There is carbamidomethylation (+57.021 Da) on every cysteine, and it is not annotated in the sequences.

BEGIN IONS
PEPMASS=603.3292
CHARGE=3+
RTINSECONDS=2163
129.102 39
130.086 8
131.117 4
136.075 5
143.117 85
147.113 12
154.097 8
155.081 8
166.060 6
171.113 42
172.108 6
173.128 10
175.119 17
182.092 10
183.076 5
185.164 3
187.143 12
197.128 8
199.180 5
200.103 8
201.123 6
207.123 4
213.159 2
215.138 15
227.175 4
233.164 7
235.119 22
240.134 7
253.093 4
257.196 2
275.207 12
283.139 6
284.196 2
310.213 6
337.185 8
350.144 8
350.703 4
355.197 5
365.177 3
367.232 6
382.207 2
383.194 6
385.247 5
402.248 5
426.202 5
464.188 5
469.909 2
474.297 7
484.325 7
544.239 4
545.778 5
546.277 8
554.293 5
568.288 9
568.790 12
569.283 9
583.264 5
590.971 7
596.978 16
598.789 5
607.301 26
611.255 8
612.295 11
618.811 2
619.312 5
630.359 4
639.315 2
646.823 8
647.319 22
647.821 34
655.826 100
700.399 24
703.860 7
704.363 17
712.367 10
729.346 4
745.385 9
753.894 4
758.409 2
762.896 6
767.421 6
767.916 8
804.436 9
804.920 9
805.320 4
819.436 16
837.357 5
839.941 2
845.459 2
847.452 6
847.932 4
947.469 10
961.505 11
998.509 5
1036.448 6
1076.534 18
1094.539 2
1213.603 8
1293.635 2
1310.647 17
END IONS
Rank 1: AVLTIPHDNFPEAQKK
P(correct): 99%
Modified residues: none
Elemental formula: C82H130N22O24
Explained intensity: 64%
Species: Toxoplasma gondii
Order taken from the database: A1-V2, D8-N9, P11-Q14
Labelled peaks: y1-H2O = 129.10, y1-NH3 = 130.09, a2 = 143.12, y1 = 147.11, b2 = 171.11, int AQ-CO = 172.11, int VL-CO = 185.16, int LT-CO = 187.14, int LT-H2O = 197.13, int AQ = 200.10, int PH-CO = 207.12, int VL = 213.16, int LT = 215.14, int PH = 235.12, int HD = 253.09, y2-H2O = 257.20, y2 = 275.21, b3 = 284.20, int PHD = 350.14, y6++ = 350.70, b4-H2O = 367.23, b4 = 385.25, int PHDN = 464.19, b10-NH3++ = 546.28, int PEAQK = 554.29, y10-NH3++ = 598.79, y10++ = 607.30, int PHDNF = 611.26, y11-H2O++ = 646.82, y11-NH3++ = 647.32, y11-NH3++ isotope = 647.82, y11++ = 655.83, y6 = 700.40, y12-NH3++ = 703.86, y12++ = 712.37, y13-H2O++ = 753.89, y13++ = 762.90, y14++ = 819.44, b9 = 961.51, y9 = 1076.53, y10 = 1213.60, y11 = 1310.65

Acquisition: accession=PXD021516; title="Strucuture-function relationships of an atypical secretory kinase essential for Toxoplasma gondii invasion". The sample under study is from Toxoplasma gondii GT1. RON4 immunoprecipitate run into SDS-PAGE gel, in-gel trypsin digestion, nanoLC (Easy nLC 1000, C18) on Q Exactive Plus Orbitrap. Protein digestion was performed with trypsin. Data acquired on Q Exactive Plus.